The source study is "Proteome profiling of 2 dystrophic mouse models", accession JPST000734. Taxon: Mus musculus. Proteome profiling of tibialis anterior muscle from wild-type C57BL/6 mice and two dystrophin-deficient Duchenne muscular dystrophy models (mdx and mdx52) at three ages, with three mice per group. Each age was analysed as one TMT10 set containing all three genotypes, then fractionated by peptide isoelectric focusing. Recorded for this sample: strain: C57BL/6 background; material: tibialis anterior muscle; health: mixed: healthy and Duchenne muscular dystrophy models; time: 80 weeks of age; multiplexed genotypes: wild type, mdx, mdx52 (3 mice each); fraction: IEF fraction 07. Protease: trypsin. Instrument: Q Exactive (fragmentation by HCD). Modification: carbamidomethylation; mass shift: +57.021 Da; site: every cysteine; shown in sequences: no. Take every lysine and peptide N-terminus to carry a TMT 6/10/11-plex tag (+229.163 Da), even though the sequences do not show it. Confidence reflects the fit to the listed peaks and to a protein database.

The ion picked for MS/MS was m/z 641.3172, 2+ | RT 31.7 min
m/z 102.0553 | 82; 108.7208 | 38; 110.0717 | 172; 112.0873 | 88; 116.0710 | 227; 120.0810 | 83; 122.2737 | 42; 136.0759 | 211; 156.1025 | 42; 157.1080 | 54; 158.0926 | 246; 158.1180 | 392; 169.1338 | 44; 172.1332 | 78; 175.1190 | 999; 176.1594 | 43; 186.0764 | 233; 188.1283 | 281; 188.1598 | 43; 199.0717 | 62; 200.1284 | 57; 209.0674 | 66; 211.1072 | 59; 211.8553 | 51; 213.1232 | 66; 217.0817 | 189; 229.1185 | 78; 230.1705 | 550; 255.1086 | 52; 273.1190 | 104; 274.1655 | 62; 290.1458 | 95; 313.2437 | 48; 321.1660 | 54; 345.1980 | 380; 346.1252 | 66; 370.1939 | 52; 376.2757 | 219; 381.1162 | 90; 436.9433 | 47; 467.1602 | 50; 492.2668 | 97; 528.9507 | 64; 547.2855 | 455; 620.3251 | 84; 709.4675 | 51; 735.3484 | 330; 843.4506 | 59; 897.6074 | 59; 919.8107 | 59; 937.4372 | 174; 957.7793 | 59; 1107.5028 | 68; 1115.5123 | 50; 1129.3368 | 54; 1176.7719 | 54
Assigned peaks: 175.1190 (y1 +R), 290.1458 (y2 +D), 547.2855 (y5 +SGL), 937.4372 (y8 +FQD), 345.1980 (b1 +D), 492.2668 (b2 +F), 620.3251 (b3 +Q), 735.3484 (b4 +D), 1107.5028 (b8), 157.1080 (y1-H2O), 158.0926 (y1-NH3), 273.1190 (y2-NH3), 229.1185 (int(LD)), 112.0873 (R-NH3 immonium), 120.0810 (F immonium), 230.1705 (intact tag)
Candidate peptides: {"DFQDSGLDR": "very high"}
Modified residues: only the fixed ones
Calculated mass: 1280.6200 Da
Precursor mass error: -0.1 ppm
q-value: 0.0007
Organism: Mus musculus